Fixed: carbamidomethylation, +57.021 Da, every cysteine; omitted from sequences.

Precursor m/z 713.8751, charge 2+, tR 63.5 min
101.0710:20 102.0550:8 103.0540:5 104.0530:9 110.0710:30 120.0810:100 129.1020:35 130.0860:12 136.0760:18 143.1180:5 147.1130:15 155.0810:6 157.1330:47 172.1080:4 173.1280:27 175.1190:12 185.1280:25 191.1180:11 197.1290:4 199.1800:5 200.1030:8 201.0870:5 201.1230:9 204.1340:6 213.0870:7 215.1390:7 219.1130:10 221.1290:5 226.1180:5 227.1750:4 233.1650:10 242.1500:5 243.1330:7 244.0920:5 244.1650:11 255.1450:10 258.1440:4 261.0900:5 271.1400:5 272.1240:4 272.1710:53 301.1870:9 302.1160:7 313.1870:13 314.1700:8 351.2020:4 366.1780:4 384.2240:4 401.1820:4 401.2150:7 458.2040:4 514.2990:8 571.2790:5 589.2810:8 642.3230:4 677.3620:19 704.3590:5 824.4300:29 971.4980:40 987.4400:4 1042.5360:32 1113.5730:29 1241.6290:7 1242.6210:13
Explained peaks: y1 175.1190 | y2 272.1710 | y3 401.2150 | y4 514.2990 | y5 677.3620 | y6 824.4300 | y7 971.4980 | y8 1042.5360 | y9 1113.5730 | y10 1241.6290 | b2 185.1280 | b3 313.1870 | b4 384.2240 | y2-NH3 255.1450 | a2 157.1330 | internal-QA-CO 172.1080 | internal-AF-CO 191.1180 | internal-QA 200.1030 | internal-LE-CO 215.1390 | internal-AF 219.1130 | internal-IQ 242.1500 | internal-LE 243.1330 | internal-QAA 271.1400 | internal-AFF 366.1780 | internal-FFY 458.2040 | immonium Q 101.0710 | immonium E 102.0550 | immonium F 120.0810 | immonium Y 136.0760
Candidates:
1. AIQAAFFYLEPR at M+1: favoured
2. AIQ(deam)AAFFYLEPR: outside chance
The 1 Da shift has two readings: isotope or deamidation.
Measured neutral mass: 1425.736 Da (M+1 peak)

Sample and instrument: Proteolysis was carried out with trypsin. The instrument used was Q Exactive HF-X.